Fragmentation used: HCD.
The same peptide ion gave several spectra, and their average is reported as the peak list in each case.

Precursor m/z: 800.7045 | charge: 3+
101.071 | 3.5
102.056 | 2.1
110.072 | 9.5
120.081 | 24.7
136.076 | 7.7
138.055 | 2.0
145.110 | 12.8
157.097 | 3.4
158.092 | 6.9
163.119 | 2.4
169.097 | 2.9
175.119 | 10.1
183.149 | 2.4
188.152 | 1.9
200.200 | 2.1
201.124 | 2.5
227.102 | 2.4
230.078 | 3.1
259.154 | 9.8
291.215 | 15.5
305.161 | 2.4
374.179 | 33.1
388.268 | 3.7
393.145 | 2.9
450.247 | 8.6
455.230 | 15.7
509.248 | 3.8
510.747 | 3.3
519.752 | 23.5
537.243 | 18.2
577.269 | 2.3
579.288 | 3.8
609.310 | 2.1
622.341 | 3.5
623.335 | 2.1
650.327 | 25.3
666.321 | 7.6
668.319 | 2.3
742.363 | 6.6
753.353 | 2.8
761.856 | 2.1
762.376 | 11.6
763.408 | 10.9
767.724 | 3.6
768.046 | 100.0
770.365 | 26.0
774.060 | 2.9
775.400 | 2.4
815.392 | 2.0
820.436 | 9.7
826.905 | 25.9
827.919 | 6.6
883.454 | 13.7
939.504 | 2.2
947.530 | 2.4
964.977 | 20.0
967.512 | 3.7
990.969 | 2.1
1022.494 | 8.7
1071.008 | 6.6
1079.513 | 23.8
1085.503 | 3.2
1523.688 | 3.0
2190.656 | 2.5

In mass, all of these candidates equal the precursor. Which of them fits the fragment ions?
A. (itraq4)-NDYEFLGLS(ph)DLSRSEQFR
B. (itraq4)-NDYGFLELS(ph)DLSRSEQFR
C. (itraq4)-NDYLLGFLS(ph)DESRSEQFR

Select C ((itraq4)-NDYLLGFLS(ph)DESRSEQFR).

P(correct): 0.90
Alternative assignments: (itraq4)-NDYLLGFLSDES(ph)RSEQFR, probability 0.05
Ion assignments (top candidate): Imm-Q = 101.071, Imm-E = 102.056, Imm-F = 120.081, Imm-Y = 136.076, whole tag = 145.110, y1-NH3 = 158.092, y1 = 175.119, b1 = 259.154, y2-NH3 = 305.161, b2 = 374.179, y3 = 450.247, y7(2+) = 455.230, a3 = 509.248, y8-H2O(2+) = 510.747, y8(2+) = 519.752, b3 = 537.243, y9(2+) = 577.269, y4 = 579.288, a4 = 622.341, a4 M+1 = 623.335, b4 = 650.327, y5 = 666.321, y11-H3PO4(2+) = 668.319, b5 = 763.408, prec-H3PO4(3+) = 768.046, y13-H3PO4(2+) = 770.365, b6 = 820.436, y14-H3PO4(2+) = 826.905, y15-H3PO4(2+) = 883.454, a7 = 939.504, y16-H3PO4(2+) = 964.977, b7 = 967.512, b16-H3PO4(2+) = 990.969, y17-H3PO4(2+) = 1022.494